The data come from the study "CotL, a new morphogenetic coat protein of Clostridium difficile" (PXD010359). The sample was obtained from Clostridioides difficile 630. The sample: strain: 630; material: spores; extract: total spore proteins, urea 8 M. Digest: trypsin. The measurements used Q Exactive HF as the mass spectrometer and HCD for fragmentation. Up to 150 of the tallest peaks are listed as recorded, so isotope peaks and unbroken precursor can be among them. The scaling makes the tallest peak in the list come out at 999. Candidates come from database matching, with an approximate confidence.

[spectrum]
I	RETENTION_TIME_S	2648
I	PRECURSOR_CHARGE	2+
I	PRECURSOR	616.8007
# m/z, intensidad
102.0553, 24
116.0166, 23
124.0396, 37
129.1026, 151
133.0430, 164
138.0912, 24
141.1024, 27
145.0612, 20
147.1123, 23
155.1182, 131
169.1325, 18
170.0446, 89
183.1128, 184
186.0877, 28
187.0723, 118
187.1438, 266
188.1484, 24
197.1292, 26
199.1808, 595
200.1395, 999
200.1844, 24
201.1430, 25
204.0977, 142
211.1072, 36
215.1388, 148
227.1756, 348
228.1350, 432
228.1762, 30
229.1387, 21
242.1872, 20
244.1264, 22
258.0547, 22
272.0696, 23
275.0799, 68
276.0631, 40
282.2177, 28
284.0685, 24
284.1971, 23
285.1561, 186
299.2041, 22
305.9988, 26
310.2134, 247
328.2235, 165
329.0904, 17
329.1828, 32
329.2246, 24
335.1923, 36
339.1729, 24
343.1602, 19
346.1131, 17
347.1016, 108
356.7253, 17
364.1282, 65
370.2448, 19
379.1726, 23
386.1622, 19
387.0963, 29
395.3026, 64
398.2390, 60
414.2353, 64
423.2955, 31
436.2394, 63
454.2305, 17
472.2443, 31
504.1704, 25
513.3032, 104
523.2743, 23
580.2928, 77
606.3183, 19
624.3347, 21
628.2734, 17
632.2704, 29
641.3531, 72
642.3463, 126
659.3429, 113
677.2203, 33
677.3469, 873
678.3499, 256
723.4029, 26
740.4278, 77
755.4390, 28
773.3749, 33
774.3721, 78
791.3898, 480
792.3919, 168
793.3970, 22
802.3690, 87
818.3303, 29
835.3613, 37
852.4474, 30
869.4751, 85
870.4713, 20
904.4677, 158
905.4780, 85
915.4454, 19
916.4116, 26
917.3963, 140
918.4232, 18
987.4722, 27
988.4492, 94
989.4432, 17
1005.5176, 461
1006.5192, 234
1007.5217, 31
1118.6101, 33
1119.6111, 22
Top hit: NLGLKDVEC[Carbamidomethyl]NA (0.99)
Modified residues: carbamidomethylation on C9; Elemental formula: C50H85N15O19S; Share of listed intensity explained: 29%; Bond coverage: 7 of 10; Protein match: Carbon monoxide dehydrogenase (cooS, Q18CR1); Taxon: Clostridioides difficile; Precursor neutral mass: 1231.587 Da; Stretches of unproven order: N1-L2, K5-D6, N10-A11
Peaks accounted for: y2 204.0977, y3 364.1282, y7 835.3613, b2 228.1350, b3 285.1561, b4 398.2390, b6 641.3531, b7 740.4278, b8 869.4751, y2-H2O 186.0877, y2-NH3 187.0723, y3-NH3 347.1016, y7-NH3 818.3303, y9-NH3 988.4492, b2-NH3 211.1072, b6-NH3 624.3347, b7-NH3 723.4029, b8-NH3 852.4474, a2 200.1395, a4 370.2448, int. LGL 284.1971, int. GLKD 414.2353, imm E 102.0553, imm C(cam) 133.0430, a2 isotope 201.1430, b2 isotope 229.1387, b8 isotope 870.4713
Likely interfering peptide: ILTINPGSTSTK, 2+, precursor 616.35. Ions: y1 147.1123, b2 227.1756, b3 328.2235, y3 335.1923, y4 436.2394, y5 523.2743, y6 580.2928, y7 677.3469, y8 791.3898, y9 904.4677, y10 1005.5176, y11 1118.6101